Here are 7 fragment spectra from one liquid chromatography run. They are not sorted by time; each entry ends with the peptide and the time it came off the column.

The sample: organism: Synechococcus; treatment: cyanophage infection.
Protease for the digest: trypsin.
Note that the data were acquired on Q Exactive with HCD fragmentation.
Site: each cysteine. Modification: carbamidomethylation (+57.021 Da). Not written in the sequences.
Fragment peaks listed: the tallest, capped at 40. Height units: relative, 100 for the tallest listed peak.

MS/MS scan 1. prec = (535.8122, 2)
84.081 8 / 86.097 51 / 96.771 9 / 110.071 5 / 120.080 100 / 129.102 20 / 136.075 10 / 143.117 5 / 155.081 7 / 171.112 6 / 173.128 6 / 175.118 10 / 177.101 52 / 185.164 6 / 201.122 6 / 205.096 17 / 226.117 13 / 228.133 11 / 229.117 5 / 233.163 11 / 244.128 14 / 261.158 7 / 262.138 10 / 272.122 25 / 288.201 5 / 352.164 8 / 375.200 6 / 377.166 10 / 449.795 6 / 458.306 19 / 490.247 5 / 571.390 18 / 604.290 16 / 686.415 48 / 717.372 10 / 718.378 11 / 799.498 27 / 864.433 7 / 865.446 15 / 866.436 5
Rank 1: GDVIDIGILR [0.99]
What each peak is: imm. L/I 86.10; y1+ 175.12; a3+ 244.13; b3+ 272.12; y2+ 288.20; y4+ 458.31; y5+ 571.39; y6+ 686.42; y7+ 799.50
tR = 179.7 min

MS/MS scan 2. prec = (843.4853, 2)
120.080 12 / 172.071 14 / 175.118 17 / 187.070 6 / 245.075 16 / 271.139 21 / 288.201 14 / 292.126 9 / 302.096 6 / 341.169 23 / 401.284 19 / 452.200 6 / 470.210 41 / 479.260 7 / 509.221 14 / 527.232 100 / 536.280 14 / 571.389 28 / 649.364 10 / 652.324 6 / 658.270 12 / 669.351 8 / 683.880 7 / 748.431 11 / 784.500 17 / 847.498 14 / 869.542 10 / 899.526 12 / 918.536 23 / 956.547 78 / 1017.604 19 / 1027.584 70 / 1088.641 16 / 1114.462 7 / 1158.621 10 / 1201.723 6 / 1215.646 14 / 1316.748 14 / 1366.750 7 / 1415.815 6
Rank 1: GNVVDLAVAVVIGGAFGK [0.99]
What each peak is: imm. F 120.08; b2+ 172.07; b3+ 271.14; y5+ 479.26; y6+ 536.28; y7+ 649.36; b7-NH3+ 652.32; b7+ 669.35; y8+ 748.43; y9+ 847.50; y10+ 918.54; y11+ 1017.60; y12+ 1088.64; y13+ 1201.72; y14+ 1316.75; y15+ 1415.82
tR = 230.7 min

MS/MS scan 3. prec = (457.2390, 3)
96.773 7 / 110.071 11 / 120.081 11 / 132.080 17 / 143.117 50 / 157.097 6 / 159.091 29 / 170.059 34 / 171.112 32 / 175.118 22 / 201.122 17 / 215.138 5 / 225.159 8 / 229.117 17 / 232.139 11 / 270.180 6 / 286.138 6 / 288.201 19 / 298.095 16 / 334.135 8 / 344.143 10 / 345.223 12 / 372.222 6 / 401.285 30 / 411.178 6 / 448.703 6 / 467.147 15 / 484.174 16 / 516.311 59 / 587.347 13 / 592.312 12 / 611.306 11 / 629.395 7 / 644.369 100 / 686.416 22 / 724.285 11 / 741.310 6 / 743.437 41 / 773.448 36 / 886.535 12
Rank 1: WCHISGLDLIR [0.99]
What each peak is: imm. H 110.07; imm. W 159.09; y1+ 175.12; internal-GLD 286.14; y2+ 288.20; y3+ 401.29; internal-CHI 411.18; b3+ 484.17; y4+ 516.31; y10++ 592.31; y5+ 629.40; y6+ 686.42; b6+ 741.31; y7+ 773.45; y8+ 886.54
tR = 167.2 min

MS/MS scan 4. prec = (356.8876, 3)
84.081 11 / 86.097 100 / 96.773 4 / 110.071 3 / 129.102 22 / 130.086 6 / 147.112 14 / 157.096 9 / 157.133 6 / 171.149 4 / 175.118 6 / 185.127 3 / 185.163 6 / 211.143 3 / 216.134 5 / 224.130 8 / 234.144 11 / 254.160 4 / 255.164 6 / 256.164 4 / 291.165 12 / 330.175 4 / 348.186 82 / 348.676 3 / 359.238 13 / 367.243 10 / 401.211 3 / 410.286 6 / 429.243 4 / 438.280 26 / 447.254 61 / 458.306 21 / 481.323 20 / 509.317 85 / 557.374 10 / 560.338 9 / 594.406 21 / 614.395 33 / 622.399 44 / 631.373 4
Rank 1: RPLAAIVGGSK [0.99]
What each peak is: imm. K-NH3 84.08; imm. L/I 86.10; y1-H2O+ 129.10; y1-NH3+ 130.09; y1+ 147.11; internal-VG 157.10; internal-LA-CO 157.13; b3-H2O++ 175.12; internal-LA 185.13; internal-PL 211.14; y2-H2O+ 216.13; y5++ 224.13; y2+ 234.14; b2+ 254.16; b5++ 255.16; internal-LAA 256.16; y3+ 291.17; y4-H2O+ 330.18; y4+ 348.19; b3+ 367.24; a4+ 410.29; y5-H2O+ 429.24; b4+ 438.28; y5+ 447.25; a5+ 481.32; b5+ 509.32; y6+ 560.34; a6+ 594.41; b6+ 622.40; y7+ 631.37
tR = 88.3 min

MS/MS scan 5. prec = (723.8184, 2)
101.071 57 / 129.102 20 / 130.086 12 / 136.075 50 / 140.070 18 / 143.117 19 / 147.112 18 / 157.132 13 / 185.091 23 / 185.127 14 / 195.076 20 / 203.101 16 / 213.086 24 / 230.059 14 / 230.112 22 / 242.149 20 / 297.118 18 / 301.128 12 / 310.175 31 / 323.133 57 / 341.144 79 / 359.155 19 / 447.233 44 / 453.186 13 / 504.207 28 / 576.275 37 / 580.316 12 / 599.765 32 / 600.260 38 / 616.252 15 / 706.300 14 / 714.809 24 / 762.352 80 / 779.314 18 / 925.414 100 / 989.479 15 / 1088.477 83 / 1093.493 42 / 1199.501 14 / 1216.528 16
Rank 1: ETQYYWEHYK [0.99]
What each peak is: imm. Q 101.07; y1-H2O+ 129.10; y1-NH3+ 130.09; imm. Y 136.08; y1+ 147.11; a2+ 203.10; b2-H2O+ 213.09; internal-TQ 230.11; internal-HY 301.13; y2+ 310.18; b3-H2O+ 341.14; b3+ 359.16; y3+ 447.23; internal-WEH 453.19; b4-H2O+ 504.21; y4+ 576.28; y8-H2O++ 599.77; y8-NH3++ 600.26; internal-YWEH 616.25; precursor-H2O++ 714.81; y5+ 762.35; y6+ 925.41; y7+ 1088.48; y8-NH3+ 1199.50; y8+ 1216.53
tR = 125.4 min

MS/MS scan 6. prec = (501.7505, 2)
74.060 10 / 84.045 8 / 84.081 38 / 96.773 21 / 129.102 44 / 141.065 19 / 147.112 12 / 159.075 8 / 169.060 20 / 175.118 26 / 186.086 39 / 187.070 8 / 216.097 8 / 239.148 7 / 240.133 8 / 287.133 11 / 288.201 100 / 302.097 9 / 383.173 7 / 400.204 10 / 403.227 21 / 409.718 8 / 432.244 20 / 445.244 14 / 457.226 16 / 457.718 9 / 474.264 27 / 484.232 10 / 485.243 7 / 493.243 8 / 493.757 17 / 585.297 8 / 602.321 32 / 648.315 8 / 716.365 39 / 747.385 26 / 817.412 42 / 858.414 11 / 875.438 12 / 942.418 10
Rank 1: ANTNQADLR [0.99]
What each peak is: imm. T 74.06; imm. Q-NH3 84.05; internal-AD-CO 159.08; b2-NH3+ 169.06; y1+ 175.12; b2+ 186.09; internal-AD 187.07; internal-NT 216.10; b3+ 287.13; y2+ 288.20; y7-H2O++ 400.20; y3+ 403.23; y8-H2O++ 457.23; y8-NH3++ 457.72; y4+ 474.26; y5-NH3+ 585.30; y5+ 602.32; y6+ 716.37; y7+ 817.41
tR = 54.1 min

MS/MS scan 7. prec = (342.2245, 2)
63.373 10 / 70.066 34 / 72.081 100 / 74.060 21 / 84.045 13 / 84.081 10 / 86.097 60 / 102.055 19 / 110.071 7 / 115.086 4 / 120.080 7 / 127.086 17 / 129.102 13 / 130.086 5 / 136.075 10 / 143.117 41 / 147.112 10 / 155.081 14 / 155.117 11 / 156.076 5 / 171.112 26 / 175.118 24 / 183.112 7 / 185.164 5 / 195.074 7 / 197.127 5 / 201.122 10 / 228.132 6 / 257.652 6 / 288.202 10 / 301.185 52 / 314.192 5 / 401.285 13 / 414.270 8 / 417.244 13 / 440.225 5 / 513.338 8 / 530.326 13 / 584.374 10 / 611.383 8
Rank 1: VAVLPGK [0.95]
What each peak is: imm. P 70.07; imm. V 72.08; imm. K-NH3 84.08; imm. L/I 86.10; internal-PG-CO 127.09; y1-H2O+ 129.10; y1-NH3+ 130.09; a2+ 143.12; y1+ 147.11; internal-PG 155.08; b2+ 171.11; y3+ 301.19; y4+ 414.27; y5+ 513.34; y6+ 584.37
tR = 75.4 min